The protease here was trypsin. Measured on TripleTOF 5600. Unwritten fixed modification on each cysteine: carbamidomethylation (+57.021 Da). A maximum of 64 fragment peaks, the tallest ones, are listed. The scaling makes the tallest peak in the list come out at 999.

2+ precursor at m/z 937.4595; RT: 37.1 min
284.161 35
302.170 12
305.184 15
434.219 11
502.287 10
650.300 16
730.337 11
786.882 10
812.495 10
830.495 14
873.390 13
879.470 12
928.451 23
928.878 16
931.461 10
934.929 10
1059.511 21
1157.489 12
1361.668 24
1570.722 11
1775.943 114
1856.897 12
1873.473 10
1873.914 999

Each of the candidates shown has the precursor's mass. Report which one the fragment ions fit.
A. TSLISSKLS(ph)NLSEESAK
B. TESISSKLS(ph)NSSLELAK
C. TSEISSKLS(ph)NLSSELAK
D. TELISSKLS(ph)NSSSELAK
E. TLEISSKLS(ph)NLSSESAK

(A)

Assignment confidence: 95%
Labelled peaks:
305.184 → y3+
434.219 → y4+
650.300 → y6+
1157.489 → y10+
730.337 → y13++
786.882 → y14++
302.170 → b3+
502.287 → b5+
830.495 → b8+
1059.511 → y10-H3PO4+
1361.668 → y13-H3PO4+
284.161 → b3-H2O+
812.495 → b8-H2O+
928.451 → precursor-H2O++
1873.914 → precursor+